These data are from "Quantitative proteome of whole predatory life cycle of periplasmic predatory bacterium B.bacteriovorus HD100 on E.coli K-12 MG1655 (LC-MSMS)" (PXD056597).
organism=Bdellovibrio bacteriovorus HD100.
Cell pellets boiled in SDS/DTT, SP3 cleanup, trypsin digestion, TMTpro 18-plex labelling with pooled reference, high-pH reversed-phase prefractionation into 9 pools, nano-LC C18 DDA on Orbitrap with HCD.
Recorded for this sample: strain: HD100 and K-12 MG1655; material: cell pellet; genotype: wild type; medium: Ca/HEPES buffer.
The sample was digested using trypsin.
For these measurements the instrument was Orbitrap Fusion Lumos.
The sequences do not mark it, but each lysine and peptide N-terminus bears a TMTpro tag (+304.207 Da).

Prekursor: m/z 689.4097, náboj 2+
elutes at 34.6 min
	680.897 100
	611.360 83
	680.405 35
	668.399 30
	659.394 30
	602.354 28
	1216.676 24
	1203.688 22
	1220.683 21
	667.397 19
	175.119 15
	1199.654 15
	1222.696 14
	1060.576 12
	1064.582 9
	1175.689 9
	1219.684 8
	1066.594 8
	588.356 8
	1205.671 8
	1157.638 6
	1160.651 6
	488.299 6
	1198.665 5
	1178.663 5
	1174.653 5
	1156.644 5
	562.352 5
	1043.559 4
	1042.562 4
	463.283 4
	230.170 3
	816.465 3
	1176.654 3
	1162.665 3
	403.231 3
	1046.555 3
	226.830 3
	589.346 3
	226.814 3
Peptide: GTVVTGRVER (0.90)
Theoretical neutral mass: 1376.8061 Da
Precursor error: -0.9 ppm
Share of listed intensity explained: 34%
Backbone bonds with an ion: 4 of 9
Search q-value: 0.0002
Protein's organism: Bdellovibrio bacteriovorus
Order not fixed by the main ion series: G1-T2, V4-R7, V8-E9
What each peak is:
mz,ion
175.119,y1 +R
403.231,y3 +VE
816.465,y7
463.283,b2 +GT
562.352,b3 +V
488.299,b7²⁺
602.354,b9²⁺ +VE
680.405,precursor-H2O²⁺
680.897,precursor-NH3²⁺